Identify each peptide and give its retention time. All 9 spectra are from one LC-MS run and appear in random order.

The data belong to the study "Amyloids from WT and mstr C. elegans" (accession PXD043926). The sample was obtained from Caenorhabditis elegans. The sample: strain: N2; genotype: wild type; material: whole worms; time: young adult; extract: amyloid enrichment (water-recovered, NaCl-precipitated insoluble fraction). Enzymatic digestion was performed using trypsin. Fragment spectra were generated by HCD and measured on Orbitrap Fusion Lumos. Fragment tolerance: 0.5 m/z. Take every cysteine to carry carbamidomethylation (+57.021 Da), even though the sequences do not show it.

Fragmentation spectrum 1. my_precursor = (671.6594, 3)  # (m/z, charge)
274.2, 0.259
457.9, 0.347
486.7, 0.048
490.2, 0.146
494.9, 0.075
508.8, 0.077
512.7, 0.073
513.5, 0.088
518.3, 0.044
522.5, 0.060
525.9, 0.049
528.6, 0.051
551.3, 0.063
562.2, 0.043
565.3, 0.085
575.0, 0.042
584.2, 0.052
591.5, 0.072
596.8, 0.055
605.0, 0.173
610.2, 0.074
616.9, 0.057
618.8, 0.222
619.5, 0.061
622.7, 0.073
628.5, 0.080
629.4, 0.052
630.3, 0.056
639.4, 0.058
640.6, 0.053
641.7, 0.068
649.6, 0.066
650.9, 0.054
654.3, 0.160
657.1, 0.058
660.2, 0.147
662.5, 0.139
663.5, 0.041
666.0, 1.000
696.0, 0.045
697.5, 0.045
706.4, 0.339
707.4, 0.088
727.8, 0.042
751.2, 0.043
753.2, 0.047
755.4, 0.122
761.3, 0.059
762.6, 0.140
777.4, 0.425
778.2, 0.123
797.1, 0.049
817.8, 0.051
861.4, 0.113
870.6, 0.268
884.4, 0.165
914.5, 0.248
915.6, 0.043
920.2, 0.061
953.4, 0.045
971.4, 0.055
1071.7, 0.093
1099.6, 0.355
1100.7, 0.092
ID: LQRDLEESQHATDSEVR
Probability correct: 0.99
Peaks accounted for: parent-H2O(3+) at 666.0, y7 at 777.4, b9 at 1099.6, y8(2+) at 457.9, y6 at 706.4, b15(2+) at 870.6, y2 at 274.2, y8 at 914.5, b10(2+) at 618.8, b7 at 884.4, b11(2+) at 654.3, y4 at 490.2, b13(2+) at 762.6, y7 iso1 at 778.2, b6 at 755.4, b15-H2O(2+) at 861.4, b9 iso1 at 1100.7, b4 or y9-NH3(2+) at 513.5, y6 iso1 at 707.4, y10(2+) at 565.3, b8 at 971.4, y8 iso1 at 915.6
Elution time: 14.7 minutes

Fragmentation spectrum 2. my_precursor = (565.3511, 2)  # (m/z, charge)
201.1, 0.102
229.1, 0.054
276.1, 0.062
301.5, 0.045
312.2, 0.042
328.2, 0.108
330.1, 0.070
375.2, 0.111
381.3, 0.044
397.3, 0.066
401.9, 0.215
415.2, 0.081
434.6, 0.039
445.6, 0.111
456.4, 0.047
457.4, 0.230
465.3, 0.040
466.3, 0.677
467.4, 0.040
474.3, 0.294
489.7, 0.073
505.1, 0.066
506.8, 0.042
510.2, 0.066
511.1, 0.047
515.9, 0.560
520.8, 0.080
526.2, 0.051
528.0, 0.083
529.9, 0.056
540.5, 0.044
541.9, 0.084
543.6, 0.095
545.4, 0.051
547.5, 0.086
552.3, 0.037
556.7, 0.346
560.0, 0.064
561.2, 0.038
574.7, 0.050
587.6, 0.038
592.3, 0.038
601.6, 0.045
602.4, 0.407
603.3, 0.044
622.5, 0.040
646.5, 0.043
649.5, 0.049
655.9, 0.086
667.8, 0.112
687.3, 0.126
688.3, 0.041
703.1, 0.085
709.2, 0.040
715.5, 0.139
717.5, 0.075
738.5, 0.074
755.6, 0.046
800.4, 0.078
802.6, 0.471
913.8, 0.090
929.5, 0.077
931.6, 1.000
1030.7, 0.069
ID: VVESLKVVTR
Probability correct: 0.99
Peaks accounted for: y8 at 931.6, y8(2+) at 466.3, y9(2+) at 515.9, y7 at 802.6, y5 at 602.4, parent-H2O(2+) at 556.7, y4 at 474.3, y4-NH3 or y8-H2O(2+) at 457.4, y7(2+) at 401.9, y6 at 715.5, y3 at 375.2, b3 at 328.2, b4 at 415.2, b7-NH3 at 738.5, y9 at 1030.7, b4-H2O at 397.3, y2 at 276.1, y4-H2O at 456.4, b7 at 755.6, y5 iso1 at 603.3
Elution time: 17.8 minutes

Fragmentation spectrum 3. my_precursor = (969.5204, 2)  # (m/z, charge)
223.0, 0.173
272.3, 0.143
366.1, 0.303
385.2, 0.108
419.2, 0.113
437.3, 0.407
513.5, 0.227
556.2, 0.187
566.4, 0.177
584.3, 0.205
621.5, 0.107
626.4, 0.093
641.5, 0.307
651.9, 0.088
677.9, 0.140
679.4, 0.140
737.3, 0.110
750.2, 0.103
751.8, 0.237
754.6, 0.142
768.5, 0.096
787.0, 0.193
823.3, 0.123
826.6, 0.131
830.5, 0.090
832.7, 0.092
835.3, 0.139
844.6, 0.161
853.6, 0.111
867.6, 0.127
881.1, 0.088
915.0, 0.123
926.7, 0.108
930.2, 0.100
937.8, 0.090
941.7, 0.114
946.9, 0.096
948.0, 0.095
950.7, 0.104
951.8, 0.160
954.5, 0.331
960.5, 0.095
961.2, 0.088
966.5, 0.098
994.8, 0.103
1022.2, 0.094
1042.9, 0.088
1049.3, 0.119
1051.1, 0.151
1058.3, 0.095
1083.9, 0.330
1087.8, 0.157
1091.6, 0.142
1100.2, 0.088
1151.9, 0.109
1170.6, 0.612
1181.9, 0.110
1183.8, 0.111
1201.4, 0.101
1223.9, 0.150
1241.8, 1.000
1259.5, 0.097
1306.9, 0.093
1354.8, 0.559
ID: SYDAFIASESLIKQIPR
Probability correct: 0.99
Peaks accounted for: y11 at 1241.8, y10 at 1170.6, y12 at 1354.8, b4 at 437.3, y8 at 954.5, y9 at 1083.9, y5 at 641.5, b3 at 366.1, y13(2+) at 751.8, y4 at 513.5, b5 at 584.3, y14(2+) at 787.0, a5 at 556.2, b5-H2O at 566.4, a2 at 223.0, y15(2+) at 844.6, y11-H2O at 1223.9, y2 at 272.3, y6 at 754.6, b6-H2O at 679.4, y7 at 867.6, b4-H2O at 419.2, y3 at 385.2, y11(2+) at 621.5, b9-H2O at 966.5, b7 at 768.5, parent-H2O(2+) at 960.5
Elution time: 36.9 minutes

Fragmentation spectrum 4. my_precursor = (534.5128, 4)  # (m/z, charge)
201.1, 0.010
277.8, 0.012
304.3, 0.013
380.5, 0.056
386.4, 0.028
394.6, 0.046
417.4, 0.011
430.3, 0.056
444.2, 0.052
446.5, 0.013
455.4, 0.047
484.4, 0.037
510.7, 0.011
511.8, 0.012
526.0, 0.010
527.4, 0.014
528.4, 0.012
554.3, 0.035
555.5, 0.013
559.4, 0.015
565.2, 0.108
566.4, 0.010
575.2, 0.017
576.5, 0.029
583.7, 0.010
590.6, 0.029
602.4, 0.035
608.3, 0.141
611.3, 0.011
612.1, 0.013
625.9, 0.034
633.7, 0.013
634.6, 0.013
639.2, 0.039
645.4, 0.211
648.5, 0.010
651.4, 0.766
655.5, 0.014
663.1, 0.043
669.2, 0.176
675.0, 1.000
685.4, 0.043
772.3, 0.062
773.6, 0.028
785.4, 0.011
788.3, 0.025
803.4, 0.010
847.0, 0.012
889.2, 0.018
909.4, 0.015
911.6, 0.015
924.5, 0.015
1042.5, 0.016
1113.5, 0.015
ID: LAEELRQEQEHSMHIER
Probability correct: 0.99
Peaks accounted for: y16(3+) at 675.0, y15(3+) at 651.4, y15-H2O(3+) or y15-NH3(3+) at 645.4, y14(3+) at 608.3, y13(3+) at 565.2, y6 at 772.3, y5 at 685.4, y10-H2O(2+) at 639.2, b12(3+) at 484.4, y4 at 554.3, y4 iso1 at 555.5
Elution time: 17.1 minutes

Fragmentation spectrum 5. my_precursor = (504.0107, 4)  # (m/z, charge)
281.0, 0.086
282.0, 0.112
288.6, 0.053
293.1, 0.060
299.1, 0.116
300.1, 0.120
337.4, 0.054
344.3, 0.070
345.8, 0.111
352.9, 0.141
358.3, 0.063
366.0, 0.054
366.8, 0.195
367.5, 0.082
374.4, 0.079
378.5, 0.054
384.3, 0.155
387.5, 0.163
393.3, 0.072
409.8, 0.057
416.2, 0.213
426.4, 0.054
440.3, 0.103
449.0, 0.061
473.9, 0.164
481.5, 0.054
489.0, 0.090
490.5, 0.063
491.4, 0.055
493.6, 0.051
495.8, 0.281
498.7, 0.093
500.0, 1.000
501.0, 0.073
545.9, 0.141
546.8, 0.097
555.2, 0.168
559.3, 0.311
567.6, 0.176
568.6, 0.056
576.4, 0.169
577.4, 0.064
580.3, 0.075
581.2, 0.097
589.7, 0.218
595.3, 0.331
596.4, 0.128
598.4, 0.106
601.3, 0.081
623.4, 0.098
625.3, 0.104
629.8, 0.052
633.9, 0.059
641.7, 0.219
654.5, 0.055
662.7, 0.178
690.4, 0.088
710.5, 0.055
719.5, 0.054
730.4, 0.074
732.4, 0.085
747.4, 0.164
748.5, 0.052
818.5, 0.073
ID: RGVAPNHFQTSAGNCLRK
Probability correct: 0.99
Peaks accounted for: b6 at 595.3, y11(2+) at 641.7, y3 at 416.2, b7(2+) at 366.8, b13(2+) at 662.7, y4 at 576.4, y6 at 747.4, b4 at 384.3, b10-H2O(2+) at 545.9, b6 iso1 at 596.4, y5(2+) at 345.8, b11(2+) at 598.4, b8(2+) at 440.3, y5 at 690.4, b7 at 732.4, y6-NH3 at 730.4, y7 at 818.5, b12(2+) at 633.9, y7(2+) at 409.8, b14(2+) at 719.5, y6 iso1 at 748.5
Elution time: 13.9 minutes

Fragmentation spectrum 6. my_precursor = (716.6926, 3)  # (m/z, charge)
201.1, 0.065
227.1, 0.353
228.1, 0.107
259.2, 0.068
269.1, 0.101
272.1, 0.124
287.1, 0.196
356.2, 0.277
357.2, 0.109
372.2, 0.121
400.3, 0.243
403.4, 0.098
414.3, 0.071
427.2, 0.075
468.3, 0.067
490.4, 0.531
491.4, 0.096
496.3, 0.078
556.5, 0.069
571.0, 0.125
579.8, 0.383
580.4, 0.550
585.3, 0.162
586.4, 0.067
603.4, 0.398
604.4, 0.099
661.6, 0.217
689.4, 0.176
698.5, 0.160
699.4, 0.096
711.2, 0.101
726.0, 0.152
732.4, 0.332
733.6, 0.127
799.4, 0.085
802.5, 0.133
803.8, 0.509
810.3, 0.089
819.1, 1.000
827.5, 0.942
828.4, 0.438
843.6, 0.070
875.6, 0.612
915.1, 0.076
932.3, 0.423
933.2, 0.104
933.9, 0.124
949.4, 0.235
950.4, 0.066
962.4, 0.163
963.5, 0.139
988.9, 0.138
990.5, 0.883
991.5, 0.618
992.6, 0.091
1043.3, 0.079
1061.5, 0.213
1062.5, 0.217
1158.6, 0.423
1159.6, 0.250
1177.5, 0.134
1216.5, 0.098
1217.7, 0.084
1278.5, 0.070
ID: RIWELEYPEEAEISLDR
Probability correct: 0.99
Peaks accounted for: b6 at 827.5, b7 at 990.5, b7 iso1 at 991.5, y4 at 490.4, b6 iso1 at 828.4, y10 at 1158.6, y8 at 932.3, y5 at 603.4, y10(2+) at 579.8, y6 at 732.4, y10 iso1 at 1159.6, y11(2+) at 661.6, y9 at 1061.5, b4 at 585.3, b5 at 698.5, y12(2+) at 726.0, y6 iso1 at 733.6, y10-H2O(2+) at 571.0, y2-H2O at 272.1, y8 iso1 at 933.2, y5 iso1 at 604.4, y3 at 403.4, b9 at 1216.5, y4 iso1 at 491.4, a6 at 799.4, b9 iso1 at 1217.7, b6(2+) at 414.3
Elution time: 35.3 minutes

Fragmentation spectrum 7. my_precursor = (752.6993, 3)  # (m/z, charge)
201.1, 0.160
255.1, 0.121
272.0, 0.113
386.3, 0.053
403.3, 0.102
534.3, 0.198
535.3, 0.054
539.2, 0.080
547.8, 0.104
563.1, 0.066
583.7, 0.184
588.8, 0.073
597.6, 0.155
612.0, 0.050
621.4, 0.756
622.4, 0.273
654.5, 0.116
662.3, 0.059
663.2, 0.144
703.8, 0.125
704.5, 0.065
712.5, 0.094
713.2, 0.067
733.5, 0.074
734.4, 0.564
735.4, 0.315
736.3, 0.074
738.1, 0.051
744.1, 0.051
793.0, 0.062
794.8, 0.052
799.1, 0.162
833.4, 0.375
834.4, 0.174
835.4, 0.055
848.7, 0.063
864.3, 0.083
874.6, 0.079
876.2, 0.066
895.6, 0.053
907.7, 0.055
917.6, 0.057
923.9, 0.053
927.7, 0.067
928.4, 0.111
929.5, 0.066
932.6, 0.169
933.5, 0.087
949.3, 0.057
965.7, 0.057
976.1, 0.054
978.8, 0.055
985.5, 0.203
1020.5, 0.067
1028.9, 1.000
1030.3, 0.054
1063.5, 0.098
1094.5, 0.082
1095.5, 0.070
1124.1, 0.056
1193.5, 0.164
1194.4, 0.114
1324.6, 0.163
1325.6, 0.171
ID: SLSNEEYRDVMVVLSMMPR
Probability correct: 0.99
Peaks accounted for: y17(2+) at 1028.9, y5 at 621.4, y6 at 734.4, y7 at 833.4, y6 iso1 at 735.4, y5 iso1 at 622.4, y4 at 534.3, y7 iso1 at 834.4, b11 iso1 at 1325.6, y8 at 932.6, b10 at 1193.5, b11 at 1324.6, y13(2+) at 799.1, b2 at 201.1, b10(2+) at 597.6, b11(2+) at 663.2, b12-NH3(2+) or b12-H2O(2+) at 703.8, y2-NH3 at 255.1, b10 iso1 at 1194.4, y2 at 272.0, y15(2+) at 928.4, b9(2+) at 547.8, y3 at 403.3, y9 at 1063.5, b12(2+) at 712.5, y8 iso1 at 933.5, b9 at 1094.5, b9-NH3(2+) or b9-H2O(2+) at 539.2, b9 iso1 at 1095.5, y4 iso1 at 535.3, y16-H2O(2+) at 976.1
Elution time: 49.9 minutes

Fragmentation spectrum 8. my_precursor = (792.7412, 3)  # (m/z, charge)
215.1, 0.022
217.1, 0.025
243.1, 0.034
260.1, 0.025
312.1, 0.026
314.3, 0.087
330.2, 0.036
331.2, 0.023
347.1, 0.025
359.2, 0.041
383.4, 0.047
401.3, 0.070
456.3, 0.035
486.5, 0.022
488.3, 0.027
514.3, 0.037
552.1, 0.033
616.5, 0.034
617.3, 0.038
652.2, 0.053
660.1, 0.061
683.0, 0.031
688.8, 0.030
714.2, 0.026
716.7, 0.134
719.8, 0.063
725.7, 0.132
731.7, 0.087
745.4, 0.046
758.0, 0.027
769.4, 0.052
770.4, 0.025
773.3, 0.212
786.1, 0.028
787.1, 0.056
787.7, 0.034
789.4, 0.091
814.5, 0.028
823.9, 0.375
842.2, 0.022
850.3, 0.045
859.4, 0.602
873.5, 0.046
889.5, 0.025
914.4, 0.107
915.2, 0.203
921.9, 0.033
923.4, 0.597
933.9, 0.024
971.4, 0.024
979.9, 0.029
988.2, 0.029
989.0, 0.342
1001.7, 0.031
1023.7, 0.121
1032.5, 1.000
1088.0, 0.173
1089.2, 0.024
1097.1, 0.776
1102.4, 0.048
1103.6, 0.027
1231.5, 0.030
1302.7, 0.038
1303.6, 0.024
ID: ALESMQATLEAETKQKEEALR
Probability correct: 0.99
Peaks accounted for: y18(2+) at 1032.5, y15(2+) at 859.4, y16(2+) at 923.4, y14(2+) at 823.9, y13(2+) at 773.3, y19-H2O(2+) or y19-NH3(2+) at 1088.0, y12(2+) at 716.7, y16-H2O(2+) or y16-NH3(2+) at 914.4, y19(3+) at 731.7, b3 at 314.3, b4 at 401.3, y6 at 745.4, y7 at 873.5, y3 at 359.2, y5 at 617.3, y11 at 1302.7, b5-H2O at 514.3, y10(2+) at 616.5, y8 at 1001.7, y10 at 1231.5, y4 at 488.3, y11 iso1 at 1303.6
Elution time: 24.7 minutes

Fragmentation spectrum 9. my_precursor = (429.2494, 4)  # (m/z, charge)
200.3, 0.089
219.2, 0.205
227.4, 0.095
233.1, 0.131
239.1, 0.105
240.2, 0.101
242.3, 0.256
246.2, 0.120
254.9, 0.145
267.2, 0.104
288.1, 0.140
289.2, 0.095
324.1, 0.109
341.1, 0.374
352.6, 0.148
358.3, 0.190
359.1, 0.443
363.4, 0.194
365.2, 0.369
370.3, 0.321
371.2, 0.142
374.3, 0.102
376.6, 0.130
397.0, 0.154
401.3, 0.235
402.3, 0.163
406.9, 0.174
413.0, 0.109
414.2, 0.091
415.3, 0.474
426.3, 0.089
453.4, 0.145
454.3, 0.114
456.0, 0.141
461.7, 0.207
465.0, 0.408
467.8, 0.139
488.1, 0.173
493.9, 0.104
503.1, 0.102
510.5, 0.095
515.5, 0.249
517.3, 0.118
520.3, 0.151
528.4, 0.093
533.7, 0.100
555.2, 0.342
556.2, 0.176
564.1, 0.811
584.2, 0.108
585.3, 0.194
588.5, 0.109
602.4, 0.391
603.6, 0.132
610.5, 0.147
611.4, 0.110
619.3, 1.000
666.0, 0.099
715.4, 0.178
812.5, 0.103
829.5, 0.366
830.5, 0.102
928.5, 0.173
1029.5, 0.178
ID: AFLKQPTVNLNNKAR
Probability correct: 0.99
Peaks accounted for: y10(2+) at 564.1, y7(2+) at 415.3, y8(2+) at 465.0, y5 at 602.4, y7 at 829.5, y9(2+) at 515.5, b2 at 219.2, y5-NH3 at 585.3, y9 at 1029.5, y6 at 715.4, y4 at 488.1, y8 at 928.5, y5 iso1 at 603.6, y2 at 246.2, b5 at 588.5, y7 iso1 at 830.5, y3 at 374.3
Elution time: 17.9 minutes